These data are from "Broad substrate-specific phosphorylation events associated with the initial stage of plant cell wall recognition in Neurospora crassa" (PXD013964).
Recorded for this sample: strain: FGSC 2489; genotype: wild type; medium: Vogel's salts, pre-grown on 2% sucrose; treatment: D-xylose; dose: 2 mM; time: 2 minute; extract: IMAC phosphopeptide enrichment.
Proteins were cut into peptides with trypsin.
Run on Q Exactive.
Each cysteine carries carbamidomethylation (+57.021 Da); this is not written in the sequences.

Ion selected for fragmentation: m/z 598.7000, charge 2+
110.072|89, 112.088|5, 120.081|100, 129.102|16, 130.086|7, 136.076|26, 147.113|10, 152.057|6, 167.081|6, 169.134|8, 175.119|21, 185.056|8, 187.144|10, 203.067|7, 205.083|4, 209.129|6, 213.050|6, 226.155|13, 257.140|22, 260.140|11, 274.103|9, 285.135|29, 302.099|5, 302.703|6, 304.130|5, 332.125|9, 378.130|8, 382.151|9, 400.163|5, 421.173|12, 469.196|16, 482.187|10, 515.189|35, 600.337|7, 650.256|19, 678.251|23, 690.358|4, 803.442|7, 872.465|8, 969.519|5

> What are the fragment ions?
120.081 immonium F, 110.072 immonium H, 515.189 b4, 285.135 b2, 136.076 immonium Y, 678.251 b5, 257.140 a2, 650.256 a5, 421.173 y4-98, 382.151 b3-18, 274.103 y3-98, 378.130 int(FDD), 400.163 b3, 205.083 y2

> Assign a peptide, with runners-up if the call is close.
HFDDYFS[Phospho]DA
Certainty: almost certain

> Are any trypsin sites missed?
The peptide contains none.

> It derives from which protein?
Chitin synthase 4 (chs-4, Q01285), residues 1227 to 1235.

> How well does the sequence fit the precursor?
By calculation the m/z is 598.7002, which means an error of -0.4 ppm.